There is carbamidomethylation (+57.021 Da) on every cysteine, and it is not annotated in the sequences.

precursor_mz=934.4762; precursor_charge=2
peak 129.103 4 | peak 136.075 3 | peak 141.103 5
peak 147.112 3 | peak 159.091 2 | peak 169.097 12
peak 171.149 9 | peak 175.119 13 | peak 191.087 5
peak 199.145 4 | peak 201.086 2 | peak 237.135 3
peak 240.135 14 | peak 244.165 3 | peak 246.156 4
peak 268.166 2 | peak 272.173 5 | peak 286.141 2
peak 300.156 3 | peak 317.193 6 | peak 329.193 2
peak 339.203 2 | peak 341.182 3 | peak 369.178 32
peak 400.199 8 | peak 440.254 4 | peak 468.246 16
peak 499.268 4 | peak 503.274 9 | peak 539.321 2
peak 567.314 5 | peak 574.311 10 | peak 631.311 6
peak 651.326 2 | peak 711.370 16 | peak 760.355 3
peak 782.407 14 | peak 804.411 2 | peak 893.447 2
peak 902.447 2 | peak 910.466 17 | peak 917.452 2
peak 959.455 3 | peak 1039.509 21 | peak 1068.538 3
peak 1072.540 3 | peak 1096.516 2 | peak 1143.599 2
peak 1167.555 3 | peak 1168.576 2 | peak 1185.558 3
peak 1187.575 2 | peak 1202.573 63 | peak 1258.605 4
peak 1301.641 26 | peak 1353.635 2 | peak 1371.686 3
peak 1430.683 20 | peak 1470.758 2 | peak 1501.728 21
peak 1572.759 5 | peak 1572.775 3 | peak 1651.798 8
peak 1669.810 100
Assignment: VVPAAEVYEQAHAWAAR [99%]
Modified residues: none | Elemental formula: C85H126N24O24 | Theoretical neutral mass: 1866.9377 Da | Intensity explained: 86% | Backbone bonds with an ion: 15 of 16 | Protein: Enoyl-CoA hydratase echA8 (echA3, A0ABY3YXT7) | Location: 177-193 | Species: Streptomyces rimosus | Observed mass: 1866.938 Da | Residues the ladder does not order: none
Interpreted peaks: imm(Y) (136.075), internal PA-28 (141.103), imm(W) (159.091), internal PA (169.097), a2 (171.149), y1 (175.119), b2 (199.145), internal AE (201.086), internal PAA (240.135), y2 (246.156), internal VPA (268.166), internal AEV (300.156), y3 (317.193), internal VPAA (339.203), internal PAAE (369.178), internal AWAA (400.199), internal PAAEV (468.246), y4 (503.274), a6 (539.321), b6 (567.314), y5 (574.311), internal PAAEVY (631.311), y11^2 (651.326), y6 (711.370), y7 (782.407), y8-17 (893.447), y8 (910.466), y9 (1039.509), b10-18 (1068.538), y10 (1202.573), y11 (1301.641), y12 (1430.683), y13 (1501.728), y14 (1572.759), y15-18 (1651.798), y15 (1669.810)

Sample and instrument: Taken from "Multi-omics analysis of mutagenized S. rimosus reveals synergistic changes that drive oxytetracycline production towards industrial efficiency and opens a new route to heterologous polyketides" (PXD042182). The sample was taken from Streptomyces rimosus subsp. rimosus. The sample: material: cells. Proteins were subjected to digestion with trypsin. The instrument was Q Exactive HF. Fragment peaks have been charge-reduced to 1+ wherever their charge could be determined.